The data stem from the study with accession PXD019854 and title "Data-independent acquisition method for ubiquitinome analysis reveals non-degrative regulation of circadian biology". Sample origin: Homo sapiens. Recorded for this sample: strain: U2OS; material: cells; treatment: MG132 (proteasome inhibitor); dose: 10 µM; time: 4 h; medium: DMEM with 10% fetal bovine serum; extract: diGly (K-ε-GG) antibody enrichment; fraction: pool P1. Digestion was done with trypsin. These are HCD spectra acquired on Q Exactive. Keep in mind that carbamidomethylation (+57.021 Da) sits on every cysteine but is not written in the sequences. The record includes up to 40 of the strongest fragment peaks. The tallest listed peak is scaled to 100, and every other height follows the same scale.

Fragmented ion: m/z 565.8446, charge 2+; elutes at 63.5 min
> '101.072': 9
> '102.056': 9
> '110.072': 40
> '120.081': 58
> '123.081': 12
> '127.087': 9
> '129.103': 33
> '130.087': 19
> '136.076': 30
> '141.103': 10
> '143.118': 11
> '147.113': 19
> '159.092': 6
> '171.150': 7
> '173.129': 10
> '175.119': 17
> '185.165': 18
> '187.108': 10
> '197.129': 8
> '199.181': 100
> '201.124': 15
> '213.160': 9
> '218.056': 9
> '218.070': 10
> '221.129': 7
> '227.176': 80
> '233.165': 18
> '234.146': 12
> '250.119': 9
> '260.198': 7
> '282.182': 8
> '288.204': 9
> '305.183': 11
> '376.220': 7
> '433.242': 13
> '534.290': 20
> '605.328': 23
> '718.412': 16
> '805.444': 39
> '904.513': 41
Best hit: ILVSLATGAASK
Confidence in the match: high
Monoisotopic mass: 1129.6707 Da
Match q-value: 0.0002
Source protein: Meiosis regulator and mRNA stability factor 1 (MARF1, Q9Y4F3)
Taxon: Homo sapiens
Order taken from the database: none
What each peak is: 129.103 y1-H2O, 130.087 y1-NH3, 147.113 y1, 173.129 internal SL-CO, 185.165 internal LV-CO, 187.108 internal VS, 199.181 a2, 201.124 internal SL, 213.160 internal LV, 227.176 b2, 234.146 y2, 305.183 y3, 376.220 y4, 433.242 y5, 534.290 y6, 605.328 y7, 718.412 y8, 805.444 y9, 904.513 y10